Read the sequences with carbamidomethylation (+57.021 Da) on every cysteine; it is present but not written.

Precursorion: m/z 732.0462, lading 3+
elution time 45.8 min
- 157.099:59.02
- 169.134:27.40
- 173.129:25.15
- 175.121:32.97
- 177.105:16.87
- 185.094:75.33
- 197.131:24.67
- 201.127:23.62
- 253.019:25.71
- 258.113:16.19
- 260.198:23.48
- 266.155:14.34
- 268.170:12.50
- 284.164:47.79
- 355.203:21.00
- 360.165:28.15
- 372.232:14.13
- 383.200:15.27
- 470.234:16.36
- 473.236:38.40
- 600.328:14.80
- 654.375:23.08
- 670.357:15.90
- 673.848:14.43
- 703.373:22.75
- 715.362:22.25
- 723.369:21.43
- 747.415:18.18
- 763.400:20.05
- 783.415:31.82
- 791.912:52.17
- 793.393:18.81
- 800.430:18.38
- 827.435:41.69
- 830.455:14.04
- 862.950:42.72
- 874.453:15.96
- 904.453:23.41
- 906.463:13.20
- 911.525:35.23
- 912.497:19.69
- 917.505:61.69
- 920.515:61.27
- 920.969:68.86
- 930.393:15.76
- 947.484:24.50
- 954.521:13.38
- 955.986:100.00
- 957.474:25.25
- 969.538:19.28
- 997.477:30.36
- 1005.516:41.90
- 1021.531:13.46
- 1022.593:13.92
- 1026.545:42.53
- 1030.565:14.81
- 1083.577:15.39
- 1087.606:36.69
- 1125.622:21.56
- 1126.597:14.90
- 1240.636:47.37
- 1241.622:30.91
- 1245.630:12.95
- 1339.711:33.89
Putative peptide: SPVADAAGWVDVDKETLQHR
Conf.: 99%
Modifications: none; Chemical formula: C95H148N28O32; Monoisotopic mass: 2193.0814 Da; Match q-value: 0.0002; Observed mass: 2193.117 Da; Cleavage: one end was not made by the enzyme
Fragment matches: a2 at 157.099; PV-CO internal at 169.134; y1 at 175.121; b2 at 185.094; PV internal at 197.131; ADA internal at 258.113; b3-H2O at 266.155; PVA internal at 268.170; b3 at 284.164; b4 at 355.203; PVAD internal at 383.200; b5 at 470.234; y5 at 654.375; y11++ at 670.357; y12++ at 763.400; y6 at 783.415; y13++ at 791.912; y14++ at 827.435; y15++ at 862.950; y7 at 911.525; y17++ at 955.986; y18++ at 1005.516; y8 at 1026.545; y9 at 1125.622; y10 at 1240.636; y11 at 1339.711

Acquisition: The sample is from Homo sapiens. The sample was digested using trypsin. The spectra come from Q Exactive, and fragmentation was by HCD.